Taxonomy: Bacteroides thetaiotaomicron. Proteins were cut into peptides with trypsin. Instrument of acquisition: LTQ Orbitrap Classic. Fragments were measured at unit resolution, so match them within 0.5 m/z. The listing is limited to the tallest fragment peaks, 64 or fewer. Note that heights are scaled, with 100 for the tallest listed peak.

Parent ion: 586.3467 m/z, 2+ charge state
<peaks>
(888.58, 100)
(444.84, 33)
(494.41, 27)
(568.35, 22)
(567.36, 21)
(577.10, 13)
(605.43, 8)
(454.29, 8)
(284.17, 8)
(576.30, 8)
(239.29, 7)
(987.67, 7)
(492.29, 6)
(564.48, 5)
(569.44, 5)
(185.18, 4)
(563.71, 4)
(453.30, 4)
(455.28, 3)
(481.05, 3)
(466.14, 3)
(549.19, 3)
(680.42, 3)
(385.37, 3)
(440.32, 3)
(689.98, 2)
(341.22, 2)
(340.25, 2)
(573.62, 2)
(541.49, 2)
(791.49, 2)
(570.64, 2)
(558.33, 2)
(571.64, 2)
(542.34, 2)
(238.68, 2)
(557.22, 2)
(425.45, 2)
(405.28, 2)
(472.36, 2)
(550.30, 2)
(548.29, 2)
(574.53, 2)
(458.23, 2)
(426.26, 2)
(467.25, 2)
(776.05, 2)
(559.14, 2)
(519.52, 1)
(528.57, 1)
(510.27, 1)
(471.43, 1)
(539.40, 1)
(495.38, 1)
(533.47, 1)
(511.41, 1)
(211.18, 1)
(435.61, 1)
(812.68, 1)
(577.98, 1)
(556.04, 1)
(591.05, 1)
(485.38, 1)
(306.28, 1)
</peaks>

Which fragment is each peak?
y4 = 492.29, y5 +L = 605.43, y7 +SV = 791.49, y8 +P = 888.58, y8++ = 444.84, y9 +V = 987.67, y9++ = 494.41, b2 +IA = 185.18, b3 +V = 284.17, b6 +PSV = 567.36, b7 +L = 680.42, a5 = 440.32, prec-H2O++ = 577.10

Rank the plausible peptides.
1. IAVPSVLSVMR - near certain

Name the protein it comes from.
Linear amide C-N hydrolase (KHY35_14080, A0A943DWD0), residues 250 to 260; the same sequence is also encoded elsewhere (other genes: 7).

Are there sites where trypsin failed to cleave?
It has none.

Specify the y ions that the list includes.
y4, y5, y7, y8 and y9.